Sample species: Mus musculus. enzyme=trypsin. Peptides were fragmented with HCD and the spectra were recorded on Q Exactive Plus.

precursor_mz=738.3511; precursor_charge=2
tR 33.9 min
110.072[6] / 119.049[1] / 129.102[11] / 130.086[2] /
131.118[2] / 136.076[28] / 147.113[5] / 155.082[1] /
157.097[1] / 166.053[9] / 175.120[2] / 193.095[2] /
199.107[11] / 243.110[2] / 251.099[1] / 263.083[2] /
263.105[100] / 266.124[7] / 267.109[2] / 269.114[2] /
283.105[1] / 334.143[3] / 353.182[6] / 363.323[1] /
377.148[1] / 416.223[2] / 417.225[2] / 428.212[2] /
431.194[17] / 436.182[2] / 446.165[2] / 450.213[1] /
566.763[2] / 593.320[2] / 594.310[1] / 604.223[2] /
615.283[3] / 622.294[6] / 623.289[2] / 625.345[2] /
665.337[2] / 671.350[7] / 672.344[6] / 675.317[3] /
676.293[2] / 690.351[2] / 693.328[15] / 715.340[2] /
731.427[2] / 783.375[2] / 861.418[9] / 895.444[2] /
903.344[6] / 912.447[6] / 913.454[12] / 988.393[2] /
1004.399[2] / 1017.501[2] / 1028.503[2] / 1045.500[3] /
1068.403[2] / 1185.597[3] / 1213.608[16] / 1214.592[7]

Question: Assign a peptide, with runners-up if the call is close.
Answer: GHAPSTAAPAPSPAPM(ox)
Reliability: 0.99
Not ruled out: none

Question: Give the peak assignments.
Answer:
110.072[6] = Imm-H / 119.049[1] = unassigned / 129.102[11] = unassigned / 130.086[2] = unassigned /
131.118[2] = unassigned / 136.076[28] = unassigned / 147.113[5] = unassigned / 155.082[1] = unassigned /
157.097[1] = unassigned / 166.053[9] = y1 / 175.120[2] = unassigned / 193.095[2] = unassigned /
199.107[11] = y2-64 / 243.110[2] = unassigned / 251.099[1] = unassigned / 263.083[2] = unassigned /
263.105[100] = y2 / 266.124[7] = b3 / 267.109[2] = unassigned / 269.114[2] = unassigned /
283.105[1] = unassigned / 334.143[3] = y3 / 353.182[6] = int PAPS / 363.323[1] = unassigned /
377.148[1] = unassigned / 416.223[2] = unassigned / 417.225[2] = unassigned / 428.212[2] = int PSTAA /
431.194[17] = y4 / 436.182[2] = unassigned / 446.165[2] = unassigned / 450.213[1] = b5 /
566.763[2] = unassigned / 593.320[2] = unassigned / 594.310[1] = unassigned / 604.223[2] = unassigned /
615.283[3] = y6 / 622.294[6] = b7 / 623.289[2] = unassigned / 625.345[2] = unassigned /
665.337[2] = a8 / 671.350[7] = unassigned / 672.344[6] = unassigned / 675.317[3] = b8-18 /
676.293[2] = unassigned / 690.351[2] = unassigned / 693.328[15] = b8 / 715.340[2] = unassigned /
731.427[2] = unassigned / 783.375[2] = y8 / 861.418[9] = b10 / 895.444[2] = unassigned /
903.344[6] = unassigned / 912.447[6] = unassigned / 913.454[12] = unassigned / 988.393[2] = unassigned /
1004.399[2] = unassigned / 1017.501[2] = unassigned / 1028.503[2] = unassigned / 1045.500[3] = b12 /
1068.403[2] = unassigned / 1185.597[3] = a14 / 1213.608[16] = b14 / 1214.592[7] = unassigned

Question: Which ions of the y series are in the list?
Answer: y1, y2, y3, y4, y6 and y8.

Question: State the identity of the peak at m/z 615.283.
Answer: The peak at m/z 615.283 is the ion y6, which here means the last 6 residues (PSPAPM), charge 1+.